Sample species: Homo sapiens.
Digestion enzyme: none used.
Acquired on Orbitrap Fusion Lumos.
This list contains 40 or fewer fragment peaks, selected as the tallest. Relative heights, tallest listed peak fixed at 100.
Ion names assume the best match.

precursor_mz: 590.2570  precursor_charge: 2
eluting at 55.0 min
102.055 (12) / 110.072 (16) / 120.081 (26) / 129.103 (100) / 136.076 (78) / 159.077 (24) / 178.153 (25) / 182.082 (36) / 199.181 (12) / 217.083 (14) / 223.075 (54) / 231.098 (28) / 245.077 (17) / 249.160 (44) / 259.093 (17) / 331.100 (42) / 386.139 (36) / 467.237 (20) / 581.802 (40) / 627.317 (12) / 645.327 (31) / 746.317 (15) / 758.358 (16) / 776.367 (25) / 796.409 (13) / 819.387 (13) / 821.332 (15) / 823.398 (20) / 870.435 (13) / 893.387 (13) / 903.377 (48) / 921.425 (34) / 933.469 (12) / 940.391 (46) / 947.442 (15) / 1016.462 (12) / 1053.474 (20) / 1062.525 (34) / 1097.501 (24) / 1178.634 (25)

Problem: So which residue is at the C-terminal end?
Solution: That is methionine (M).

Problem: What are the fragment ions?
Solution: 136.08: Y immonium, 223.08: y2, 386.14: y3, 921.43: y7, 645.33: b5-H2O, 231.10: a2, 776.37: b6-H2O, 159.08: y2-CH4SO, 259.09: b2, 758.36: y6, 102.06: a1

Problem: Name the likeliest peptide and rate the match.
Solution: EEYKLMYGM[Oxidation] (confidence 0.99)

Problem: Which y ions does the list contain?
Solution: y2, y3, y6 and y7.

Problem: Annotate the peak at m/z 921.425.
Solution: m/z 921.425: y7, the last 7 residues (YKLMYGM), charge 1+.

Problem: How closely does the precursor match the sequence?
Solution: The theoretical value, m/z 590.2567, yields a relative error of +0.6 ppm.